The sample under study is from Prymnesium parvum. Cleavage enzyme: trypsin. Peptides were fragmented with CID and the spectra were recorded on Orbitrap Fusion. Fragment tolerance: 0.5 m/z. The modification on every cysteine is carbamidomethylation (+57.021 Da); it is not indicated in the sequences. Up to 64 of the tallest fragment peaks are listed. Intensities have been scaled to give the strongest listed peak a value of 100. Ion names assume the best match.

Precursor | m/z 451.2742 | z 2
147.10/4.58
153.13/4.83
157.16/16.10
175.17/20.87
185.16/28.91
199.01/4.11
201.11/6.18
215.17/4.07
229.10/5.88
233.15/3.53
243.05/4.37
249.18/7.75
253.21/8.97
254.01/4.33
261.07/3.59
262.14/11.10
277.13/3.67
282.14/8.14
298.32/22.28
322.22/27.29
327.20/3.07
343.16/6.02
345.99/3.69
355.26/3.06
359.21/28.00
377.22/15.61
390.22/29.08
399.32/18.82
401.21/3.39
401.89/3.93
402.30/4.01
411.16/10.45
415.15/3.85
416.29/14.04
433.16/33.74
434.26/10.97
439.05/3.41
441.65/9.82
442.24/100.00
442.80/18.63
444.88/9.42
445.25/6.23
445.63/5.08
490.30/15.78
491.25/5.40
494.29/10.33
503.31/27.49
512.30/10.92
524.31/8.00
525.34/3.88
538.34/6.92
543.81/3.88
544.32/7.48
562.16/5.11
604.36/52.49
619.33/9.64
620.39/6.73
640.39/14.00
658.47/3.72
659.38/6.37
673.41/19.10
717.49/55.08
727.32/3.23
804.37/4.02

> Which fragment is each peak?
m/z 175.17: y1 +R
m/z 262.14: y2 +S
m/z 390.22: y3 +Q
m/z 503.31: y4 +I
m/z 604.36: y5 +T
m/z 717.49: y6 +L
m/z 359.21: y6++
m/z 185.16: b2 +AL
m/z 298.32: b3 +L
m/z 399.32: b4 +T
m/z 512.30: b5 +I
m/z 640.39: b6 +Q
m/z 494.29: b5-H2O
m/z 157.16: a2 or y1-H2O
m/z 442.24: p-H2O++

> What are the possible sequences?
ALLTIQSR, 99%

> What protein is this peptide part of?
Uncharacterized protein (AB1Y20_005003, A0AB34J4Z0), residues 449 to 456.

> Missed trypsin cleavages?
Zero.

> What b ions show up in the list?
b2, b3, b4, b5 and b6.